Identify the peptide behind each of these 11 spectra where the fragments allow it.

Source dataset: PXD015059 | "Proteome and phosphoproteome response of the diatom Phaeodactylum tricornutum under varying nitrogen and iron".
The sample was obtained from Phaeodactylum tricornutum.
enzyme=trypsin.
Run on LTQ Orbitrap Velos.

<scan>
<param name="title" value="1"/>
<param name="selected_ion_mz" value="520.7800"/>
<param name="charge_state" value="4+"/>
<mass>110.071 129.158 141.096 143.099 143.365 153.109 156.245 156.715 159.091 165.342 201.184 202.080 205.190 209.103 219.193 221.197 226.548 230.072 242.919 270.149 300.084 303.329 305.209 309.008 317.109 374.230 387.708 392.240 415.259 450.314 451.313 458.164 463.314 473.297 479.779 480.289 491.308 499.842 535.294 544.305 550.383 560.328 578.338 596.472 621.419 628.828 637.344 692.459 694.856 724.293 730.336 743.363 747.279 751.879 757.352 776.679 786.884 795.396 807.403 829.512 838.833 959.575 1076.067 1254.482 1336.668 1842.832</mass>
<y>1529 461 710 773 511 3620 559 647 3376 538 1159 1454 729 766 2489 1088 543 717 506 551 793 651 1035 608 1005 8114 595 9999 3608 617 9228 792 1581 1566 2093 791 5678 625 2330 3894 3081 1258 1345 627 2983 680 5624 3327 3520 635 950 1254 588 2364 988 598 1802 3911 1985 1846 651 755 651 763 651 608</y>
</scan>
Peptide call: [iTRAQ8plex]-SVSNDWEEHAAVK[iTRAQ8plex]
Estimated probability: 99%
Peak labels: 110.071 -> immonium H, 159.091 -> immonium W, 202.080 -> internal SN, 209.103 -> internal HA, 305.209 -> tag ion, 317.109 -> internal SND, 392.240 -> b1, 415.259 -> y5(2+), 451.313 -> y1, 463.314 -> a2, 473.297 -> b2-18, 479.779 -> y6(2+), 491.308 -> b2, 535.294 -> y7-18(2+), 544.305 -> y7(2+), 550.383 -> y2, 560.328 -> b3-18, 578.338 -> b3, 621.419 -> y3, 628.828 -> y8-17(2+), 637.344 -> y8(2+), 692.459 -> y4, 694.856 -> y9(2+), 730.336 -> b10(2+), 743.363 -> y10-17(2+), 751.879 -> y10(2+), 757.352 -> b11-17(2+), 786.884 -> y11-17(2+), 795.396 -> y11(2+), 807.403 -> b5, 829.512 -> y5

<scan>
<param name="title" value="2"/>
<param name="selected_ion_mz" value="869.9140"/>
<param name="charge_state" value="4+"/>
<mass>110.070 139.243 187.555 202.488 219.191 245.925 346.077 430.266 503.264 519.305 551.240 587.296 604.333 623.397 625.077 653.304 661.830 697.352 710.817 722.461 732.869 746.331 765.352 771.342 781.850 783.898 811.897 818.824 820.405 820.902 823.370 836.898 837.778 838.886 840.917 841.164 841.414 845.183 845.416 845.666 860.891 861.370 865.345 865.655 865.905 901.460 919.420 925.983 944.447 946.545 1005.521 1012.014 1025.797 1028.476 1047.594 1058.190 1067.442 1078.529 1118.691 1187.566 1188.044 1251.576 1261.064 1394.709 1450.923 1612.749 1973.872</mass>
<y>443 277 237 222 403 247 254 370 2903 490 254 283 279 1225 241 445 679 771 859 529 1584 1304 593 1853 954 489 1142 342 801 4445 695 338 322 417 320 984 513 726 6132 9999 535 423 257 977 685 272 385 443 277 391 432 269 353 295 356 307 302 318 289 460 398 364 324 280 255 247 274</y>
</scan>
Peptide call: [iTRAQ8plex]-VDNRTDPAS[Phospho]DGDATDASTNAATSHVTAK[iTRAQ8plex]
Estimated probability: 75%
Other contenders: [iTRAQ8plex]-VDNRTDPASDGDATDAS[Phospho]TNAATSHVTAK[iTRAQ8plex] (5%)
The doubt is over which residue is modified.
Peak labels, assuming the first: 110.070 -> immonium H, 430.266 -> y5(2+), 503.264 -> b6(2+), 519.305 -> b2, 623.397 -> y3, 722.461 -> y4, 765.352 -> b12-98(2+), 845.416 -> prec-98(4+), 845.666 -> prec-98(4+) isotope, 865.655 -> prec-17(4+), 865.905 -> prec-17(4+) isotope, 944.447 -> b16-98(2+), 946.545 -> y6, 1005.521 -> b6, 1047.594 -> y7, 1187.566 -> y22-98(2+), 1188.044 -> y21(2+)

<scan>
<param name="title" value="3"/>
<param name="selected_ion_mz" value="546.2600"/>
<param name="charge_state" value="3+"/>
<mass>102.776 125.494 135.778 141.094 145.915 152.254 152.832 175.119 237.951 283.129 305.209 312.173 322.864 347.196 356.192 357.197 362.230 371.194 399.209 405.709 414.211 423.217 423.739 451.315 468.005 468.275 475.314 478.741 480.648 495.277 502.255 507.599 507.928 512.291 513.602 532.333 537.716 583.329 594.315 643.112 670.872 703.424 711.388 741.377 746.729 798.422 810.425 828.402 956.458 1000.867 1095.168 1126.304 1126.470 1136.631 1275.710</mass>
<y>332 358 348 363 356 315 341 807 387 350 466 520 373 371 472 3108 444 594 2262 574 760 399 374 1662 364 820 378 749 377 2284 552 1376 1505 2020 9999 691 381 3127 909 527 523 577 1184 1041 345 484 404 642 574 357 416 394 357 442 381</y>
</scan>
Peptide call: [iTRAQ8plex]-YGS[Phospho]FSQAISHR
Estimated probability: 99%
Peak labels: 175.119 -> y1, 312.173 -> y2, 347.196 -> y6-18(2+), 356.192 -> y6(2+), 399.209 -> y3, 468.275 -> b1, 512.291 -> y4, 513.602 -> prec-98(3+), 583.329 -> y5, 594.315 -> b3-98, 711.388 -> y6, 741.377 -> b4-98, 798.422 -> y7

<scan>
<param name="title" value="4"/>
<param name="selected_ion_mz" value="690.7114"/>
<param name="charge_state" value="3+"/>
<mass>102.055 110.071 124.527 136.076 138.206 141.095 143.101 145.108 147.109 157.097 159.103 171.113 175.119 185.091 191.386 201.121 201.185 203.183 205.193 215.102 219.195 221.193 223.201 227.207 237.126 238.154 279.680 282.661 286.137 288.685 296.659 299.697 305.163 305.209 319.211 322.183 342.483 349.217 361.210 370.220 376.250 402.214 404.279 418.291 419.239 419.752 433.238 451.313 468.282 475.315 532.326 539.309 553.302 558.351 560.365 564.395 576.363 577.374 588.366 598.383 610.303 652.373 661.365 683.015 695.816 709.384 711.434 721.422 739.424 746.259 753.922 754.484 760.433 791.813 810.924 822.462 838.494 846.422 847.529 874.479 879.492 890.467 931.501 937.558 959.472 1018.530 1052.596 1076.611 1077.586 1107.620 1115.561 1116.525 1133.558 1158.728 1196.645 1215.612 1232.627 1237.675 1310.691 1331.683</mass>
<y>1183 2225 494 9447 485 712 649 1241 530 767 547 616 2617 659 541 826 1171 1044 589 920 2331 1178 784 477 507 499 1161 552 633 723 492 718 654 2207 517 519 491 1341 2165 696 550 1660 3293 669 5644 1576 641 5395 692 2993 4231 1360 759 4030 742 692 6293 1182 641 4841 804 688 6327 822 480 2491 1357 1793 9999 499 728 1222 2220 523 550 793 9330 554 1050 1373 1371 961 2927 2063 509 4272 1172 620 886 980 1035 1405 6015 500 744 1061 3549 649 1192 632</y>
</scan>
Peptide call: [iTRAQ8plex]-VATYVVDSGNVELPFR
Estimated probability: 99%
Peak labels: 102.055 -> immonium E, 136.076 -> immonium Y, 175.119 -> y1, 215.102 -> internal VD, 305.163 -> y2-17, 305.209 -> tag ion, 322.183 -> y2, 402.214 -> y3-17, 404.279 -> b1, 419.239 -> y3, 475.315 -> b2, 532.326 -> y4, 558.351 -> b3-18, 576.363 -> b3, 661.365 -> y5, 711.434 -> a4, 721.422 -> b4-18, 739.424 -> b4, 760.433 -> y6, 838.494 -> b5, 874.479 -> y7, 931.501 -> y8, 937.558 -> b6, 1018.530 -> y9, 1052.596 -> b7, 1115.561 -> y10-18, 1116.525 -> y10-17, 1133.558 -> y10, 1196.645 -> b9, 1215.612 -> y11-17, 1232.627 -> y11, 1310.691 -> b10, 1331.683 -> y12

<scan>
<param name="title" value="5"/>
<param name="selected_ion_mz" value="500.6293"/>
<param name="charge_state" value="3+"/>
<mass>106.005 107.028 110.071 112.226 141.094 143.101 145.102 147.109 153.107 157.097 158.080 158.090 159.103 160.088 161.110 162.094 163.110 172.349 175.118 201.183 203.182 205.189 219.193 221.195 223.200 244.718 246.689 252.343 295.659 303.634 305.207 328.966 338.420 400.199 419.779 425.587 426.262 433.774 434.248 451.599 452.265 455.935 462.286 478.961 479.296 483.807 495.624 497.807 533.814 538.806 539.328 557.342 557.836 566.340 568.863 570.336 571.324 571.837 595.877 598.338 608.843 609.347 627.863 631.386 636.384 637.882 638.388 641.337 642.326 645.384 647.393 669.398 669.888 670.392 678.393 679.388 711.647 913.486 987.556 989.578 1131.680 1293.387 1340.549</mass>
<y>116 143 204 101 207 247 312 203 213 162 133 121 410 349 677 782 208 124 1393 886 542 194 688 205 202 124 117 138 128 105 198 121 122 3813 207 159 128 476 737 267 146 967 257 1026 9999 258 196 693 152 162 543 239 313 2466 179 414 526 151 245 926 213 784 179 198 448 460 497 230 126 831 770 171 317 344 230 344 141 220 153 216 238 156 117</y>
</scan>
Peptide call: [iTRAQ8plex]-EK[iTRAQ8plex]GAM[Oxidation]LAR
Estimated probability: 90%
Peak labels: 158.090 -> y1-17, 175.118 -> y1, 305.207 -> tag ion, 433.774 -> b2(2+), 434.248 -> b1, 462.286 -> b3(2+), 479.296 -> prec-64(3+), 497.807 -> b4(2+), 533.814 -> y7(2+), 571.324 -> b5(2+), 627.863 -> b6(2+)

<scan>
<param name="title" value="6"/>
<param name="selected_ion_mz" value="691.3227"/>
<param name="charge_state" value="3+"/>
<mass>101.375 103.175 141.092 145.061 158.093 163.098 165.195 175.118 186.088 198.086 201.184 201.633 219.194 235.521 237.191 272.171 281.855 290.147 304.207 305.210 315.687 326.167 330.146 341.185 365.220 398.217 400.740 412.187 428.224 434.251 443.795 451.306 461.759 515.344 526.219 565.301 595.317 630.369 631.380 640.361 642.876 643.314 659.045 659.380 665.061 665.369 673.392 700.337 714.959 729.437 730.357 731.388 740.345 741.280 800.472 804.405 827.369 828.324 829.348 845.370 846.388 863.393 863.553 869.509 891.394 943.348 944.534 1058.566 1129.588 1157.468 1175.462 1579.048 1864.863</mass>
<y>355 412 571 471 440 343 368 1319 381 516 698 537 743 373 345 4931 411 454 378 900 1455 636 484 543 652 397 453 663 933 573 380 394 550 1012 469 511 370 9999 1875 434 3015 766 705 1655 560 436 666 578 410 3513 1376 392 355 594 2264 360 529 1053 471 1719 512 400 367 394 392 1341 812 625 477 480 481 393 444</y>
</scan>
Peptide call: [iTRAQ8plex]-PLDVASGNADSSQSS[Phospho]PR
Estimated probability: 95%
Peak labels: 145.061 -> internal SG, 158.093 -> y1-17, 175.118 -> y1, 272.171 -> y2, 305.210 -> tag ion, 341.185 -> y3-98, 428.224 -> y4-98, 515.344 -> b2, 630.369 -> b3, 643.314 -> y6-98, 729.437 -> b4, 730.357 -> y7-98, 741.280 -> y6, 800.472 -> b5, 828.324 -> y7, 845.370 -> y8-98, 869.509 -> b6-18, 943.348 -> y8, 944.534 -> b7, 1058.566 -> b8, 1129.588 -> b9

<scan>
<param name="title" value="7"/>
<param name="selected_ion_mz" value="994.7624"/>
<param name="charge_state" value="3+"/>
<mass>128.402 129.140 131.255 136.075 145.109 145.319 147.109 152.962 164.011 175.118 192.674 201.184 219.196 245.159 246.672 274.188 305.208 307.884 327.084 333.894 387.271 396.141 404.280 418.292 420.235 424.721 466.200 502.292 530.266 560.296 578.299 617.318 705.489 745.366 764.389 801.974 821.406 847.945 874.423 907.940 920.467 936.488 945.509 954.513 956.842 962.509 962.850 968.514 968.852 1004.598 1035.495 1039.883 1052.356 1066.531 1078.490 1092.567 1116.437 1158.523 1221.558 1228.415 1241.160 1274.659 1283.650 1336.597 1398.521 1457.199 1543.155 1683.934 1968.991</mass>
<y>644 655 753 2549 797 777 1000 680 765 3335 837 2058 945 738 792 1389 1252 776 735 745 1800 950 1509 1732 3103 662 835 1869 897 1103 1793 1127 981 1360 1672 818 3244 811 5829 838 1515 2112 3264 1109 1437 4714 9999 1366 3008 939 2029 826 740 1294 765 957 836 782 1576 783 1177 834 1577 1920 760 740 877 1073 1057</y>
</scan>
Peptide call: [iTRAQ8plex]-DGTWGVDGEDYNNS[Phospho]DVEQDDIVR
Estimated probability: 60%
Other contenders: [iTRAQ8plex]-DGTWGVDGEDY[Phospho]NNSDVEQDDIVR (35%)
The doubt is over which residue is modified.
Peak labels, assuming the first: 136.075 -> immonium Y, 175.118 -> y1, 274.188 -> y2, 305.208 -> tag ion, 387.271 -> y3, 420.235 -> b1, 502.292 -> y4, 560.296 -> b3-18, 578.299 -> b3, 617.318 -> y5, 745.366 -> y6, 764.389 -> b4, 821.406 -> b5, 874.423 -> y7, 920.467 -> b6, 1035.495 -> b7, 1221.558 -> b9, 1336.597 -> b10

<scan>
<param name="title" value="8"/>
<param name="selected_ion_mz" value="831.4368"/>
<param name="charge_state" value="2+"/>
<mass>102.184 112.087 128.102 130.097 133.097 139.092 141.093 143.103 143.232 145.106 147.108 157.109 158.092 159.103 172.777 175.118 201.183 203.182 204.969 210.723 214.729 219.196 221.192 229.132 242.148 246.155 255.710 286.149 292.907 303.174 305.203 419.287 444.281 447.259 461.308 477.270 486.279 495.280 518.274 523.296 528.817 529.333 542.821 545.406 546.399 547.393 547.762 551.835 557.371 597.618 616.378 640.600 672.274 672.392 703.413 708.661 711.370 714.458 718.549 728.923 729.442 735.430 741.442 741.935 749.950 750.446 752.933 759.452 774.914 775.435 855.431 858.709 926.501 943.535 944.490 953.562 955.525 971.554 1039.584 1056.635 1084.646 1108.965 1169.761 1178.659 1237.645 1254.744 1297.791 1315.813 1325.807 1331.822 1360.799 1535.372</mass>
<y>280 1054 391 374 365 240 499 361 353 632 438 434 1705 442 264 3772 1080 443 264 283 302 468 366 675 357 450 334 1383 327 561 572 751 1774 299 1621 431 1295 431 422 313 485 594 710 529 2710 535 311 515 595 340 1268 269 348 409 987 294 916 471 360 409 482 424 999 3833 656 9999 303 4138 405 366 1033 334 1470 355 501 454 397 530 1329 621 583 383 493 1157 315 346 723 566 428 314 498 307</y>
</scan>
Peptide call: [iTRAQ8plex]-RIAS[Phospho]M[Oxidation]SSLLGAR
Estimated probability: 85%
Other contenders: [iTRAQ8plex]-RIASM[Oxidation]S[Phospho]SLLGAR (10%)
The doubt is over which residue is modified.
Peak labels, assuming the first: 112.087 -> immonium R-17, 157.109 -> y1-18, 158.092 -> y1-17, 175.118 -> y1, 229.132 -> y2-17, 242.148 -> internal LGA, 246.155 -> y2, 286.149 -> y3-17, 303.174 -> y3, 461.308 -> b1, 518.274 -> b7-98(2+), 546.399 -> a2, 557.371 -> b2-17, 616.378 -> y6, 703.413 -> y7, 714.458 -> b4-98

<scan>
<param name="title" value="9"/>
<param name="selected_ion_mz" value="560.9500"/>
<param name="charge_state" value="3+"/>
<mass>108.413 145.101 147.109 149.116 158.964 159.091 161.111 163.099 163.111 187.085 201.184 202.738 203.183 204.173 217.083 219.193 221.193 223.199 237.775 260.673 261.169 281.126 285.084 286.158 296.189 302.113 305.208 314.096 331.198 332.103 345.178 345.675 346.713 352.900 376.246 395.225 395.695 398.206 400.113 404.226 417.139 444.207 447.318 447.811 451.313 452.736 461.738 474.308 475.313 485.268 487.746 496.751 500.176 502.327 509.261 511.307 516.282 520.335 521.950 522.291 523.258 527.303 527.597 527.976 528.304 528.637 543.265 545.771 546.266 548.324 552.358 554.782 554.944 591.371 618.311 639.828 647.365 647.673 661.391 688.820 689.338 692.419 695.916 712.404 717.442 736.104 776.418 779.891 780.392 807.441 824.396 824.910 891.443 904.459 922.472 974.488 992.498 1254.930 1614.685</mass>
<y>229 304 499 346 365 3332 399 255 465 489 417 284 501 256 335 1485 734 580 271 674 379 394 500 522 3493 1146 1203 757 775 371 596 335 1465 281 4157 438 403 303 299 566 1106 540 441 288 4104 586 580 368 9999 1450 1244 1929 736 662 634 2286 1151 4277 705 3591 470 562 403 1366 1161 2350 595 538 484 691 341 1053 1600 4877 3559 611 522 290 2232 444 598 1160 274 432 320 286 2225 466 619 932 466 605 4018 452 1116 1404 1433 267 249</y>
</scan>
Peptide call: [iTRAQ8plex]-AVWDDTAS[Phospho]K[iTRAQ8plex]
Estimated probability: 99%
Peak labels: 159.091 -> immonium W, 260.673 -> y2-98(2+), 296.189 -> y3-98(2+), 302.113 -> internal WD, 305.208 -> tag ion, 314.096 -> internal DDT-18, 332.103 -> internal DDT, 345.178 -> y3(2+), 346.713 -> y4-98(2+), 376.246 -> b1, 404.226 -> y5-98(2+), 417.139 -> internal WDD, 444.207 -> y5-18(2+), 447.318 -> a2, 451.313 -> y1, 461.738 -> y6-98(2+), 475.313 -> b2, 520.335 -> y2-98, 554.782 -> y7-98(2+), 554.944 -> prec-18(3+), 591.371 -> y3-98, 618.311 -> y2, 661.391 -> b3, 692.419 -> y4-98, 776.418 -> b4, 807.441 -> y5-98, 891.443 -> b5, 922.472 -> y6-98, 974.488 -> b6-18, 992.498 -> b6

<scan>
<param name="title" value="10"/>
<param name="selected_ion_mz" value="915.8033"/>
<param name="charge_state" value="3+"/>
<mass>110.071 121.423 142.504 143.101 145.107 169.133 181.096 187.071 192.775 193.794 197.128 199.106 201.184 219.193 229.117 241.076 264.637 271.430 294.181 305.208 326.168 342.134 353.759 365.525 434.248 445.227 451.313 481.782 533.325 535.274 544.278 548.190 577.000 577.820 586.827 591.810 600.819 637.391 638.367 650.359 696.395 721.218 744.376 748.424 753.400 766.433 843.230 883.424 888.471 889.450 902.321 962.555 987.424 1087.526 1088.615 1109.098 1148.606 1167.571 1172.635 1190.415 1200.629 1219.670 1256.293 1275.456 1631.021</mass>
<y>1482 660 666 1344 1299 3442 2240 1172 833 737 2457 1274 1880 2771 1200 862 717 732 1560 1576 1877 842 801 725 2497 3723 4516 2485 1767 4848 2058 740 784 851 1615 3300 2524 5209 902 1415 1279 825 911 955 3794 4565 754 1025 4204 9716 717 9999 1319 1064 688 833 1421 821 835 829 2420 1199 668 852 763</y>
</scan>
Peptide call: [Acetyl]-S[Phospho]ETDK[iTRAQ8plex]PTIVEAGEPVEWK[iTRAQ8plex]
Estimated probability: 85%
Other contenders: [Acetyl]-SET[Phospho]DK[iTRAQ8plex]PTIVEAGEPVEWK[iTRAQ8plex] (10%)
The doubt is over which residue is modified.
Peak labels, assuming the first: 169.133 -> internal PV-28, 181.096 -> internal PT-18, 187.071 -> internal GE, 197.128 -> internal PV, 199.106 -> internal PT, 229.117 -> internal VE, 241.076 -> b2-98, 305.208 -> tag ion, 326.168 -> internal EPV, 445.227 -> b5-98(2+), 451.313 -> y1, 481.782 -> y5(2+), 544.278 -> b7-98(2+), 600.819 -> b8-98(2+), 637.391 -> y2, 650.359 -> b9-98(2+), 748.424 -> y3-18, 766.433 -> y3, 889.450 -> b5-98, 962.555 -> y5, 987.424 -> b5, 1148.606 -> y7, 1200.629 -> b8-98, 1219.670 -> y8

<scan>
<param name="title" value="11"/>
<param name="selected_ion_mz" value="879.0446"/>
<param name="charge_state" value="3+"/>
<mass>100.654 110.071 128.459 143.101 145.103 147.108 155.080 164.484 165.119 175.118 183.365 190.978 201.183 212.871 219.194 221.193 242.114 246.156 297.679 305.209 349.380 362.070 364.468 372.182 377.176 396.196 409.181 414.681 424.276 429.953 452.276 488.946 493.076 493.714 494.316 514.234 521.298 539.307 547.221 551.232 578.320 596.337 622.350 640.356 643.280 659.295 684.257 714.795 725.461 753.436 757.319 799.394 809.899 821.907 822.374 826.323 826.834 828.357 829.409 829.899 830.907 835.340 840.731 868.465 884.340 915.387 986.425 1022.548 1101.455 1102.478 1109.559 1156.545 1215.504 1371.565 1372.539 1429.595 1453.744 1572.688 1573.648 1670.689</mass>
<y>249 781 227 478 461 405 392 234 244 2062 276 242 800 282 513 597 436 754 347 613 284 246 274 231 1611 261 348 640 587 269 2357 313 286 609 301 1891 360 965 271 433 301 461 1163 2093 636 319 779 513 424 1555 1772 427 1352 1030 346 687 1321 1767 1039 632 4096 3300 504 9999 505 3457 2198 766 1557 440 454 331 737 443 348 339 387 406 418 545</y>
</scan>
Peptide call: [iTRAQ8plex]-FSTIDPGSGSS[Phospho]NDASANEHSDR
Estimated probability: 50%
Other contenders: [iTRAQ8plex]-FSTIDPGSGS[Phospho]SNDASANEHSDR (45%)
The doubt is over which residue is modified.
Peak labels, assuming the first: 110.071 -> immonium H, 155.080 -> internal PG, 175.118 -> y1, 242.114 -> internal PGS, 305.209 -> tag ion, 377.176 -> y3, 414.681 -> y7(2+), 424.276 -> a1, 452.276 -> b1, 493.714 -> y9(2+), 514.234 -> y4, 521.298 -> b2-18, 539.307 -> b2, 551.232 -> y10(2+), 622.350 -> b3-18, 640.356 -> b3, 643.280 -> y5, 714.795 -> y14-98(2+), 753.436 -> b4, 757.319 -> y6, 828.357 -> y7, 835.340 -> y17-98(2+), 868.465 -> b5, 884.340 -> y17(2+), 915.387 -> y8, 986.425 -> y9, 1022.548 -> b7, 1101.455 -> y10, 1109.559 -> b8, 1215.504 -> y11, 1371.565 -> y13-98